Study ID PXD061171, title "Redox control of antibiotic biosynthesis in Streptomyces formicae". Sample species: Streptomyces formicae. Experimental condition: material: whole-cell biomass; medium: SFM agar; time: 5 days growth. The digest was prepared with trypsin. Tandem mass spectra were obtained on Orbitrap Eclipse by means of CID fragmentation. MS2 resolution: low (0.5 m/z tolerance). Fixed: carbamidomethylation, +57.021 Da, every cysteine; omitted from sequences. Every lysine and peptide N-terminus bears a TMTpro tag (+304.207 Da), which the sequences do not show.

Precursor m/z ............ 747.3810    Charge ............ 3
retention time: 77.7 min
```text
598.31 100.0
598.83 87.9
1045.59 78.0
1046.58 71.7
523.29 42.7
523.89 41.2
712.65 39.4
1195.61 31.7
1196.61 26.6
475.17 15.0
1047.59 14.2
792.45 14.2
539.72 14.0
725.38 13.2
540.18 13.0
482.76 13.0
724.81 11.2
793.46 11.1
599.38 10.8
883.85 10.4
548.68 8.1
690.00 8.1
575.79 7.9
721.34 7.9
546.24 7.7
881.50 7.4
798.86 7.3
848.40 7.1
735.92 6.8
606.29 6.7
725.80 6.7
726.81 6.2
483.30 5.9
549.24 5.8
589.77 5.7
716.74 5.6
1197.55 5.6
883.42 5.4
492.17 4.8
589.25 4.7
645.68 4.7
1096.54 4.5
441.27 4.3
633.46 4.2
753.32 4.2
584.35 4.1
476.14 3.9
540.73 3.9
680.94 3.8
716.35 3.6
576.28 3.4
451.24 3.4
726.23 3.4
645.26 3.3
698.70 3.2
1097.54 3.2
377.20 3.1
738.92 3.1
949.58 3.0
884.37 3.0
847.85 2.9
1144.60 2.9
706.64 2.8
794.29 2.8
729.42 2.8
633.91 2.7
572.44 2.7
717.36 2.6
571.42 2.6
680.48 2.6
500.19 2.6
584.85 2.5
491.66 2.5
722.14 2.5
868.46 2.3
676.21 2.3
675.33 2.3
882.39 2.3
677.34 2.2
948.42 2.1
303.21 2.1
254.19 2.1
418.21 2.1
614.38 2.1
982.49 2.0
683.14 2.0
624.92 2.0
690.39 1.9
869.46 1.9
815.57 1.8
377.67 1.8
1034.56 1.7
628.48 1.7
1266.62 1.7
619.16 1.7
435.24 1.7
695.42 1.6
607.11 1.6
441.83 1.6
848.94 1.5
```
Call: DADFQTNVPGVFVAGDAGR (almost certain, 99%)
Formula: C92[13C]7H151N25[15N]2O32 | Explained intensity: 41% | Backbone bonds with an ion: 14 of 18 | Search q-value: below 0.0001 | From protein: Glutamate synthase [NADPH] small chain (KY5_2000c, A0A291Q648) | Location: 426-444 | Protein's organism: Streptomyces formicae | Precursor neutral mass: 2239.121 Da | Order not shown by the fragments: D1-D3, A17-R19
Ion assignments: 598.31 [b8++]; 1045.59 [y11]; 523.29 [y11++]; 1195.61 [b8]; 1196.61 [b8 13C]; 475.17 [y5]; 792.45 [y8]; 724.81 [b11++]; 883.85 [b14++]; 546.24 [y6]; 881.50 [b5]; 606.29 [b3]; 1096.54 [b7]; 753.32 [b4]; 476.14 [y5 13C]; 645.26 [y7]; 1097.54 [b7 13C]; 1144.60 [y12]; 680.48 [y14++]; 675.33 [b10++]; 882.39 [b5 13C]; 948.42 [y10]; 303.21 [y3]; 418.21 [y4]; 982.49 [b6]; 607.11 [b3 13C]